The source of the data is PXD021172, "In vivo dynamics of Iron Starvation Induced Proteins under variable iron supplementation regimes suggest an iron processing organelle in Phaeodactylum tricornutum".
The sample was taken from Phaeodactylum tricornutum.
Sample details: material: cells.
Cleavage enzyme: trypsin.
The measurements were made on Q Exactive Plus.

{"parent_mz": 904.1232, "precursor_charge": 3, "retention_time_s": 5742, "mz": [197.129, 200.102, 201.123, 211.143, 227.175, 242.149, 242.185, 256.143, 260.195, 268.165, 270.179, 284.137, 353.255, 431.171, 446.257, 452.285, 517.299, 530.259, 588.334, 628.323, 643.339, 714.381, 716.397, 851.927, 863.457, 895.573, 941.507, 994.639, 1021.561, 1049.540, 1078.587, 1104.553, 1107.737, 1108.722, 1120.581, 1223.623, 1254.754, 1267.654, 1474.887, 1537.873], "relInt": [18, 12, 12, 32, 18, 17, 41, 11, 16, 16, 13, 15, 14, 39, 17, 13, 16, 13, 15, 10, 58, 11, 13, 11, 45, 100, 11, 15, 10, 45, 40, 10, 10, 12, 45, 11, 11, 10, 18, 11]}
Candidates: {"FDPLGLAQVGSEQTFAWFQAAE(+57.02)LK": "very likely"}
Mods: carbamidomethylation on E22; Calculated monoisotopic mass: 2709.3439 Da; Error: +1.4 ppm; Share of listed intensity explained: 47%; Protein: Uncharacterized protein (PTTT1_LOCUS52891, A0A8J9XAA0); Residues: 23-46; Organism: Phaeodactylum tricornutum; Measured neutral mass: 2709.348 Da; Residues the ladder does not order: F1-G5, Q8-V9, G10-T14, L23-K24
Interpreted peaks:
- y2 +LK, 260.195
- y3 +E(+57.02), 446.257
- y4 +A, 517.299
- y5 +A, 588.334
- y6 +Q, 716.397
- y7 +F, 863.457
- y8 +W, 1049.540
- y9 +A, 1120.581
- y10 +F, 1267.654
- b5, 530.259
- b6 +L, 643.339
- b7 +A, 714.381
- b9 +QV, 941.507
- y2-H2O, 242.185
- int. GLA, 242.149
- int. PLG, 268.165
- int. PLGLA, 452.285